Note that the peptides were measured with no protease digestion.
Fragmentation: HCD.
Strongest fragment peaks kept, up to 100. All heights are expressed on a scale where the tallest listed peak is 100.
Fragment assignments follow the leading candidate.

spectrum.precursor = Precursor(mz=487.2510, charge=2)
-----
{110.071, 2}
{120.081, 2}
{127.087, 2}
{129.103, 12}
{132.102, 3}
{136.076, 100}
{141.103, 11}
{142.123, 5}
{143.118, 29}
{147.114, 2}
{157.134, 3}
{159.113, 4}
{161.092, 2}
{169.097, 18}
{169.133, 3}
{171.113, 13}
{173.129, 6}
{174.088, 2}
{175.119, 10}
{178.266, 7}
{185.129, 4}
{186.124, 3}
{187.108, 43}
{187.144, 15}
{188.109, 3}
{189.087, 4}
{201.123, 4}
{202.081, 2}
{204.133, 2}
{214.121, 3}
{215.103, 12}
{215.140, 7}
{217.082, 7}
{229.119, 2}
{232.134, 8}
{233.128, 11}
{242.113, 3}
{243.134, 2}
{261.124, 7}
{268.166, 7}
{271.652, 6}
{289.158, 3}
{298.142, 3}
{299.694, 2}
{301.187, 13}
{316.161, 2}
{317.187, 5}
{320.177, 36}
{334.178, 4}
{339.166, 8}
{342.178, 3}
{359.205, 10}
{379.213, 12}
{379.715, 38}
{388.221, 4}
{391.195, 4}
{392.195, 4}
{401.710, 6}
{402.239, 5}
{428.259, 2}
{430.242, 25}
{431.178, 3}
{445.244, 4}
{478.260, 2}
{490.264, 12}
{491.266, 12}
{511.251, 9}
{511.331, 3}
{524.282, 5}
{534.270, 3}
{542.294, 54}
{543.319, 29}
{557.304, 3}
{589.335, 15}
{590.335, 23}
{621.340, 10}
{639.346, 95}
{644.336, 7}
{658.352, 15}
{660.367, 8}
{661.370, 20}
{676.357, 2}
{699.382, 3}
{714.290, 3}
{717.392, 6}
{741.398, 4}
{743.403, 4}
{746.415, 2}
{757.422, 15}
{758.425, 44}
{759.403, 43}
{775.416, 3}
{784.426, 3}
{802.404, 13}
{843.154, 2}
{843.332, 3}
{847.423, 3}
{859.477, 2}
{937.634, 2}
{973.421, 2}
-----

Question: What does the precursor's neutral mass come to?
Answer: 972.487 Da, which is the difference m/z − 1.00728 multiplied by 2.

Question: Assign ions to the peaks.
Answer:
175.12  y1 +R
359.21  y3 +PS
430.24  y4 +A
658.35  y6 +DI
759.40  y7 +T
215.10  b2 +DV
431.18  b4 +TD
342.18  y3-17
741.40  y7-18
298.14  b3-18
187.11  a2

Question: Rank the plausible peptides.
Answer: DVTDIAPSR - very high, 99%
Looks chimeric with: GIYPPGSPGK [z=2] - y1 147.11, b2 171.11, y2 204.13, y3 301.19, b3 334.18, y4 388.22, y5 445.24, y6 542.29, y7 639.35